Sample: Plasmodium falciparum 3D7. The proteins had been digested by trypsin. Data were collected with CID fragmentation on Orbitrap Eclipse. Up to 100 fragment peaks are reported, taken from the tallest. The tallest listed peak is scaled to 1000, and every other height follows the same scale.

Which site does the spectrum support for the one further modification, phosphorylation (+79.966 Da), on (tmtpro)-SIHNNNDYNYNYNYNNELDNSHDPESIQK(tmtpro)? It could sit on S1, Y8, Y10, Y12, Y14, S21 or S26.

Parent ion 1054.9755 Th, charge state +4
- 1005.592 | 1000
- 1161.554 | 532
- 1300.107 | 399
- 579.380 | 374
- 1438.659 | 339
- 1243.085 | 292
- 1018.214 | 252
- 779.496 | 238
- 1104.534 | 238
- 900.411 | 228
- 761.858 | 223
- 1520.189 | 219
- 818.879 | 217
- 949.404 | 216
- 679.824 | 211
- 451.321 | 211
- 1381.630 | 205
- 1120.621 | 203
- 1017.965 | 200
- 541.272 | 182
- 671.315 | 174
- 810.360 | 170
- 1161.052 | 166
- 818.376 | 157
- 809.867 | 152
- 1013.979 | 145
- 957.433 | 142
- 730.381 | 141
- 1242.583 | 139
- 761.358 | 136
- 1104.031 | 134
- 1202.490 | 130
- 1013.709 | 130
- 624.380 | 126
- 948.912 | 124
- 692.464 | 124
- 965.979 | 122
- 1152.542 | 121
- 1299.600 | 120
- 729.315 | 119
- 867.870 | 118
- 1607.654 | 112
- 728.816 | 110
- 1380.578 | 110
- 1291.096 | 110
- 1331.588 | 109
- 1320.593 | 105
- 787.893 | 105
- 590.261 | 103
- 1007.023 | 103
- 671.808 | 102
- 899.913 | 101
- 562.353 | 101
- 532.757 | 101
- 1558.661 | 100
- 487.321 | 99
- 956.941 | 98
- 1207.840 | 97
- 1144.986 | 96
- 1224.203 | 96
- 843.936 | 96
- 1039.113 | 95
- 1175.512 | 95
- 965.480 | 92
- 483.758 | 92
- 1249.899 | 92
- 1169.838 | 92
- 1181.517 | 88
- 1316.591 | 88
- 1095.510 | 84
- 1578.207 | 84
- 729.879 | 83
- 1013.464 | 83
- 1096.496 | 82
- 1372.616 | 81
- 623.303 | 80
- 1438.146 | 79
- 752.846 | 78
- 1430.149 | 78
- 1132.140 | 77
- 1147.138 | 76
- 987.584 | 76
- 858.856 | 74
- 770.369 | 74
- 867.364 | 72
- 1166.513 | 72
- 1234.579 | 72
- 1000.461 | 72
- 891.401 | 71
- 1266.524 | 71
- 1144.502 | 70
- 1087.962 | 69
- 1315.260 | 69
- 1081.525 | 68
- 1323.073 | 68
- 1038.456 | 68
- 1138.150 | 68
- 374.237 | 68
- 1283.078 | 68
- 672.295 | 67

Judged by b7++ at 590.261 and y22+++ at 1013.464, the fit is to S1 and not to Y8. S1 accounts for b7++ at 590.261, b9++ at 728.816 and y22+++ at 1013.464, which Y10 cannot do. Ion(s) b9++ at 728.816, y18++ at 1242.583 and y19++ at 1299.600: match for S1, no match for Y12. Site = S1; peptide = (tmtpro)-S(ph)IHNNNDYNYNYNYNNELDNSHDPESIQK(tmtpro).

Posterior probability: 99%
Identified fragments:
y1	451.321
y2	579.380
y3	692.464
y4	779.496
y6	1005.592
y7	1120.621
y10++	729.879
y12++	843.936
y14++	965.480
y16++	1104.031
y17++	1161.052
y18++	1242.583
y19++	1299.600
y22+++	1013.464
b7++	590.261
b9++	728.816
b11++	867.364
y2-NH3	562.353
y6-H2O	987.584
y15-NH3++	1013.979
y16-NH3++	1095.510
y17-NH3++	1152.542
y19-NH3++	1291.096
y20-NH3++	1372.616
b2-H3PO4	487.321
b3-H3PO4	624.380
b6-H3PO4++	483.758
b7-H3PO4++	541.272
b9-H3PO4++	679.824
b10-H3PO4++	761.358
b11-NH3++	858.856
b12-H3PO4++	899.913
b13-H3PO4++	956.941
b14-H3PO4++	1038.456
b9++ 13C	729.315
y10++ 13C	730.381
b10-H3PO4++ 13C	761.858
b11++ 13C	867.870
y14++ 13C	965.979
y16++ 13C	1104.534
y18++ 13C	1243.085